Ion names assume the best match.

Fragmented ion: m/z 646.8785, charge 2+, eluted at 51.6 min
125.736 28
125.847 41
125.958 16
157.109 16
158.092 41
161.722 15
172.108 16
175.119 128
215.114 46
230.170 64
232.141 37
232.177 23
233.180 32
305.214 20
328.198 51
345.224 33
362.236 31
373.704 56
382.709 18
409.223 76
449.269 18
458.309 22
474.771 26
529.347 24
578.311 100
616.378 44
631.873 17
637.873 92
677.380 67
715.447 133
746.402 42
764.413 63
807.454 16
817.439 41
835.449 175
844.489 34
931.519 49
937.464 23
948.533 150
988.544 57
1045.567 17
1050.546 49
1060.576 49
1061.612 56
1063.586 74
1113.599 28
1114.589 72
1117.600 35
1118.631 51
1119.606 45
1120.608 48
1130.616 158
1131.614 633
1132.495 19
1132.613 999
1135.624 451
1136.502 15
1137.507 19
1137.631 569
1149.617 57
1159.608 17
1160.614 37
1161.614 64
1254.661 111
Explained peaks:
- 835.449: b6
- 948.533: b7
- 715.447: y7
- 175.119: y1
- 578.311: b3
- 637.873: prec-H2O++
- 677.380: b4
- 764.413: b5
- 1061.612: b8
- 328.198: y3-NH3
- 1118.631: b9
- 931.519: y9
- 215.114: y2-NH3
- 616.378: y6
- 746.402: b5-H2O
- 817.439: b6-H2O
- 158.092: y1-NH3
- 232.141: y2
- 844.489: y8
- 345.224: y3
- 362.236: b1
- 529.347: y5
- 458.309: y4
- 305.214: tag ion
- 449.269: b2
- 157.109: y1-H2O
- 807.454: a6
ID: (+304.21)-GSEVSALLGR (firm)
Modifications: a TMTpro tag on the N-terminus; Formula: C49[13C]7H98N14[15N]2O18; Monoisotopic mass: 1291.7421 Da; Mass error: +0.3 ppm; Bonds covered: 9 of 9; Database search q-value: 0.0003; Species: Mus musculus; Termini: one end was not made by the enzyme; Stretches of unproven order: none

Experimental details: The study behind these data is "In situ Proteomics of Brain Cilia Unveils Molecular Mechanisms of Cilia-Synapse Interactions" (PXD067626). Source species: Mus musculus. Sample details: extract: streptavidin-enriched biotinylated proteins; fraction: fraction 6. Peptides were generated by digestion with trypsin. The fragmentation method was HCD.